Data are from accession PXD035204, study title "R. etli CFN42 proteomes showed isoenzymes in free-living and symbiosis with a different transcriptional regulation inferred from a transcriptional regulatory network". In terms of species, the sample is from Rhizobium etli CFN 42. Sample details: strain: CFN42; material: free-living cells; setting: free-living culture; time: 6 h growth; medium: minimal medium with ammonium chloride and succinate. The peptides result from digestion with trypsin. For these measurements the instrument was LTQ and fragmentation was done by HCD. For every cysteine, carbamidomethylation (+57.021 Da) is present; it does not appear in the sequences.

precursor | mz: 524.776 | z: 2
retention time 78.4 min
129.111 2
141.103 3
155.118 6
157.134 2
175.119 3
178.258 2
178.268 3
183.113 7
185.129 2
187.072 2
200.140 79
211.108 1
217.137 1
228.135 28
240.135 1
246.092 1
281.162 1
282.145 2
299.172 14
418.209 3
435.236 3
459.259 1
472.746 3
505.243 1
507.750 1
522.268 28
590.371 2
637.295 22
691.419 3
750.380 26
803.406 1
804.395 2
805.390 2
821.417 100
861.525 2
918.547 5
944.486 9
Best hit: NIAIDSPYR (confident)
Modified residues: none
Calculated monoisotopic mass: 1047.5349 Da
Intensity explained: 85%
Cleavages seen: 6 of 8
From protein: NADH-quinone oxidoreductase subunit I 1 (nuoI1, Q2K9S4)
Organism: Rhizobium etli
Residues whose order the peaks leave open: N1-I2, P7-Y8
Assignments: 175.12 [y1], 435.24 [y3], 522.27 [y4], 637.30 [y5], 750.38 [y6], 821.42 [y7], 228.14 [b2], 299.17 [b3], 418.21 [y3-NH3], 505.24 [y4-NH3], 803.41 [y7-H2O], 804.40 [y7-NH3], 211.11 [b2-NH3], 281.16 [b3-H2O], 282.15 [b3-NH3], 200.14 [a2], 157.13 [internal IA-CO], 185.13 [internal IA]